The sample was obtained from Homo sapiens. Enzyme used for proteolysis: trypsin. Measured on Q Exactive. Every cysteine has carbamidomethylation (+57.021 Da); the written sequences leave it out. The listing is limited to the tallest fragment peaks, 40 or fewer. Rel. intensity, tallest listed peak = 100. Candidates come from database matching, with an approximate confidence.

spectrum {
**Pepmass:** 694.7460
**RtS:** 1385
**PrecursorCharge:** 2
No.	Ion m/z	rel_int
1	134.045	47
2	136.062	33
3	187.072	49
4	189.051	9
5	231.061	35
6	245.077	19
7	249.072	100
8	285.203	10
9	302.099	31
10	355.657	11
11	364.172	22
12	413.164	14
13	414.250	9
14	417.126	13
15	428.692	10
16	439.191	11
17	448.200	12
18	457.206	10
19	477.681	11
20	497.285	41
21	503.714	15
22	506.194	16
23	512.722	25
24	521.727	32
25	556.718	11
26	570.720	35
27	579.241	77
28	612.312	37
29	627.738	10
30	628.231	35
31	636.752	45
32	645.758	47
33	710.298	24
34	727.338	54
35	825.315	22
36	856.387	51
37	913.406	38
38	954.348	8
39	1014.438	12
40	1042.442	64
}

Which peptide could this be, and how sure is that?
KRET[+79.9663]DDEGEDD
Probability correct: 0.99
Not ruled out: nothing close

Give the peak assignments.
* 134.05 = y1
* 187.07 = int. EG
* 231.06 = y2-H2O
* 245.08 = int. DE
* 249.07 = y2
* 285.20 = b2
* 302.10 = int. DEG
* 364.17 = b6-H3PO4^2
* 413.16 = b6^2
* 414.25 = b3
* 417.13 = y4-H2O
* 428.69 = b7-H3PO4^2
* 457.21 = b8-H3PO4^2
* 477.68 = b7^2
* 497.29 = b4-H3PO4
* 506.19 = b8^2
* 521.73 = b9-H3PO4^2
* 570.72 = b9^2
* 579.24 = b10-H3PO4^2
* 612.31 = b5-H3PO4
* 628.23 = b10^2
* 645.76 = precursor-H3PO4^2
* 710.30 = b5
* 727.34 = b6-H3PO4
* 825.32 = b6
* 856.39 = b7-H3PO4
* 913.41 = b8-H3PO4
* 954.35 = b7
* 1042.44 = b9-H3PO4

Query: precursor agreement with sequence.
The calculated value is m/z 694.7461, and the resulting error is -0.2 ppm.

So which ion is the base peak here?
m/z 249.072 corresponds to y2, i.e. the last 2 residues (DD), charge 1+.

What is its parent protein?
Acidic leucine-rich nuclear phosphoprotein 32 family member B (ANP32B, Q92688), residues 241 to 251.